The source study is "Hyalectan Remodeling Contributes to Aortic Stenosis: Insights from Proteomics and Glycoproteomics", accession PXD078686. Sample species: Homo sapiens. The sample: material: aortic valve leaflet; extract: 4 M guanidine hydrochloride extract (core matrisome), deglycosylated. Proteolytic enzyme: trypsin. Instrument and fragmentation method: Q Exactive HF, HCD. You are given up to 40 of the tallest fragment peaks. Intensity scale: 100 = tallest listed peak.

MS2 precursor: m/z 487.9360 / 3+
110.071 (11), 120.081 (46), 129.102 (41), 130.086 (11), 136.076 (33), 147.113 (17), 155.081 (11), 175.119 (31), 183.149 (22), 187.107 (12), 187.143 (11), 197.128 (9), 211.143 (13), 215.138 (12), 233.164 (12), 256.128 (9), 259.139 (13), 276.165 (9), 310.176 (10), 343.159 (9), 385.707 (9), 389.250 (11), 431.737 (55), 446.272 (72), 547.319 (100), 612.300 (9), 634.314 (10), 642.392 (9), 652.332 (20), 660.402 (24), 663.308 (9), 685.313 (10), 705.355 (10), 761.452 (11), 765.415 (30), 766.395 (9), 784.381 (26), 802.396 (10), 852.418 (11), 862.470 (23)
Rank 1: VPGTSTSATLTGLTR
Match confidence: 99%
Elemental formula: C61H108N18O23 | Theoretical neutral mass: 1460.7835 Da | Precursor mass error: +1.8 ppm | Share of listed intensity explained: 48% | Bond coverage: 8 of 14 | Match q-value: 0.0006
Peak annotations: 155.081 int PG; 175.119 y1; 187.143 int TL-CO; 197.128 b2; 215.138 int TL; 256.128 int PGT; 259.139 y2-NH3; 276.165 y2; 343.159 int PGTS; 389.250 y3; 446.272 y4; 547.319 y5; 612.300 b7-H2O; 642.392 y6-H2O; 660.402 y6; 761.452 y7; 784.381 b9-H2O; 802.396 b9